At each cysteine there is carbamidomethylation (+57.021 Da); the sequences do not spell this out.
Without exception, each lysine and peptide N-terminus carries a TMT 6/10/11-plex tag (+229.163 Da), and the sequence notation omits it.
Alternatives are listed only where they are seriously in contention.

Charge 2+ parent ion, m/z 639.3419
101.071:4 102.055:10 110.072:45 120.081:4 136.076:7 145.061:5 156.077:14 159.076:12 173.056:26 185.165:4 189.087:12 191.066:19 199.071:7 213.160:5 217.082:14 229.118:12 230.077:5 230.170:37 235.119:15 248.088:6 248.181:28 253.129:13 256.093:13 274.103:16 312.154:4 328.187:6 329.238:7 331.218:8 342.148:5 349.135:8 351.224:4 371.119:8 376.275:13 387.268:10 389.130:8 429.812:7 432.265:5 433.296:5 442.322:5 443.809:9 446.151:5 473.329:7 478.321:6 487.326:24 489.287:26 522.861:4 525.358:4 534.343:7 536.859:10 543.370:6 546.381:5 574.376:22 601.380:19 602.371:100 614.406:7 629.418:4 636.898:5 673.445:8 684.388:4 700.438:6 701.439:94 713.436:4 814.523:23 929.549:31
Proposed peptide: TTGIVLDTGDG 99%
Elemental formula: C51[13C]4H93N12[15N]O21; Mass error: -1.6 ppm; Bond coverage: 9 of 10; From protein: Skeletal muscle actin 1 (ActSK1, A0A0B5J9E4); Observed mass: 1276.669 Da; Cleavage: one end was not made by the enzyme; Order not fixed by the main ion series: D10-G11
Annotation: 191.066 y2, 248.088 y3, 349.135 y4, 331.218 b1, 432.265 b2, 489.287 b3, 602.371 b4, 701.439 b5, 814.523 b6, 929.549 b7, 173.056 y2-H2O, 230.077 y3-H2O, 446.151 y5-H2O, 574.376 a4, 673.445 a5, 159.076 internal-TG, 185.165 internal-IV-CO, 189.087 internal-DT-CO, 199.071 internal-DT-H2O, 213.160 internal-IV, 217.082 internal-DT, 229.118 internal-LD, 256.093 internal-DTG-H2O, 274.103 internal-DTG, 328.187 internal-VLD, 389.130 internal-DTGD, 230.170 intact tag

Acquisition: Organism of origin: Eriocheir sinensis. Sample conditions: material: androgenic gland. enzyme=trypsin. Spectra were recorded on Q Exactive HF using HCD fragmentation.